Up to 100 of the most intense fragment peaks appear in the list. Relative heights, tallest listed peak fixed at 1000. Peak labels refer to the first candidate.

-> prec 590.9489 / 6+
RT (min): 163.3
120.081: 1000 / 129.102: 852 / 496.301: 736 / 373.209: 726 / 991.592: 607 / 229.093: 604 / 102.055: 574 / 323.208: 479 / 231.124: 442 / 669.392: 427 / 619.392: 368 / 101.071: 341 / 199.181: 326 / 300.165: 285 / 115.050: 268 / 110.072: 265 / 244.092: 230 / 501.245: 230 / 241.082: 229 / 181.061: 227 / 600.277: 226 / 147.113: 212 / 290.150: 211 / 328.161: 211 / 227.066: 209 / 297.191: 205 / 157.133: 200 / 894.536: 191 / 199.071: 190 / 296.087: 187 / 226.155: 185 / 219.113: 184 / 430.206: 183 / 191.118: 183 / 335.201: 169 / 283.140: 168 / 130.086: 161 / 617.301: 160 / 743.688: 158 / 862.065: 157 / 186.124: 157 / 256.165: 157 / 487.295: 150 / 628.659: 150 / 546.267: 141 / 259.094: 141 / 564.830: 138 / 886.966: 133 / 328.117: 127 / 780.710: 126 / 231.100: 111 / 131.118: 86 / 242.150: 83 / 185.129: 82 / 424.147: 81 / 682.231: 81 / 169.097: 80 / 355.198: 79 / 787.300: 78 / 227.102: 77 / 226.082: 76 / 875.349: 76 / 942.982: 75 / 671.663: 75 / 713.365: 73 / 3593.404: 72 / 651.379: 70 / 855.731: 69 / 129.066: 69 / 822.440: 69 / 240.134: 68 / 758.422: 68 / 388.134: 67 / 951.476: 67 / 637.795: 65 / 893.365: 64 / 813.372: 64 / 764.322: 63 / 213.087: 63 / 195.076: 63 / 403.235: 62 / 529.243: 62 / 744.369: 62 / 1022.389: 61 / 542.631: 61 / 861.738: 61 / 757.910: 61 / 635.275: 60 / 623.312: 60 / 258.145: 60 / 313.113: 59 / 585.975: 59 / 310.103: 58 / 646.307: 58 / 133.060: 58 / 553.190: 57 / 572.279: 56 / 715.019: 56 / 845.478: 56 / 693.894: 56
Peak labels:
mz,ion
101.071,imm(Q)
102.055,imm(E)
110.072,imm(H)
115.050,b2
120.081,imm(F)
129.102,y1-H2O
130.086,y1-NH3
147.113,y1
157.133,int(AL-CO)
169.097,int(PA)
185.129,int(AL)
191.118,int(FA-CO)
219.113,int(FA)
226.155,int(PK)
227.102,int(PE)
229.093,b3
231.100,int(EE-CO)
241.082,int(EE-H2O)
242.150,y4-H2O 2+
244.092,int(QD)
256.165,int(AAL)
258.145,y2-H2O
259.094,int(EE)
290.150,int(FAA)
297.191,int(KPA)
300.165,a4
323.208,int(PPK)
328.161,b4
335.201,y6 2+
355.198,y3-H2O
373.209,y3
388.134,int(EEE)
403.235,int(FAAL)
487.295,y9-H2O 2+
496.301,y9 2+
529.243,b6-NH3
546.267,b6
564.830,y10 2+
600.277,b7-NH3
617.301,b7
619.392,int(PPKPAK)
651.379,y6-H2O
669.392,y6
713.365,b8-NH3
757.910,y13 2+
822.440,y14 2+
886.966,y15 2+
894.536,y8
942.982,y16-NH3 2+
951.476,y16 2+
991.592,y9
Candidate: GGNVFAALIQDQS(ph)EEEEEEEKHPPKPAKPEK
Probability: 0.99
Mods: phosphorylation on S13
Calculated monoisotopic mass: 3539.6457 Da
Share of listed intensity explained: 70%
From protein: ATP-binding cassette sub-family F member 1 (ABCF1, Q8NE71)
Position in protein: 128-158
Observed mass: 3539.650 Da
Order not fixed by the main ion series: F5-A6, L8-E15, E19-K21, P24-K25, P26-K28, P29-E30

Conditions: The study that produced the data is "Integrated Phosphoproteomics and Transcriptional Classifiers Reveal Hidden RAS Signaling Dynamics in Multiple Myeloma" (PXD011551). Taxonomy: Homo sapiens. The sample: health: multiple myeloma; strain: MM.1S; extract: phosphopeptide enrichment (Fe3+-IMAC). The enzyme used for digestion was trypsin. Instrument: Q Exactive Plus; fragmentation: HCD.